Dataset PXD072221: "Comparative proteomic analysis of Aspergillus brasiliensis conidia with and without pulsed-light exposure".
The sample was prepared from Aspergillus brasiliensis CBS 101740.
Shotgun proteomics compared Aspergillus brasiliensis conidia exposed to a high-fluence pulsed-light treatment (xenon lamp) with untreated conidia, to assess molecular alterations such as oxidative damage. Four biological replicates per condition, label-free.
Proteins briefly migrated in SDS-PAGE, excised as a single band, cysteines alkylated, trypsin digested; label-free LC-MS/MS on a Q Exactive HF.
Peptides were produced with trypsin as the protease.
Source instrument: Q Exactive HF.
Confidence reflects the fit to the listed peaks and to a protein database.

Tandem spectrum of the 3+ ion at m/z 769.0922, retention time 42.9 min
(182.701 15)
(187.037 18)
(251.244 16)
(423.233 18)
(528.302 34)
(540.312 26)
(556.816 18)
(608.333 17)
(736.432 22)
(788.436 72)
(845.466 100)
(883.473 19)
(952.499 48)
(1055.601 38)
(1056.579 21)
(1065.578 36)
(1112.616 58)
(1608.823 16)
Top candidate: KPSVGAPVSELQGPIGPGFSRPK (confidence 90%)
PTMs: none; Elemental formula: C104H169N29O30; Calculated mass: 2304.2590 Da; Intensity explained: 83%; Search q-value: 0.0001; Source protein: Alpha-1,4 glucan phosphorylase (ASPBRDRAFT_671154, A0A1L9UPZ3); Protein positions: 11-33; Organism: Aspergillus brasiliensis; Neutral mass: 2304.255 Da; Order not shown by the fragments: K1-A6, P7-V8, S9-E10, P14-I15, P17-K23
Peaks accounted for: 788.436 = y7, 845.466 = y8, 423.233 = y8²⁺, 1055.601 = y10, 528.302 = y10²⁺, 1112.616 = y11, 556.816 = y11²⁺, 883.473 = y17²⁺, 540.312 = b6, 736.432 = b8, 952.499 = b10, 1065.578 = b11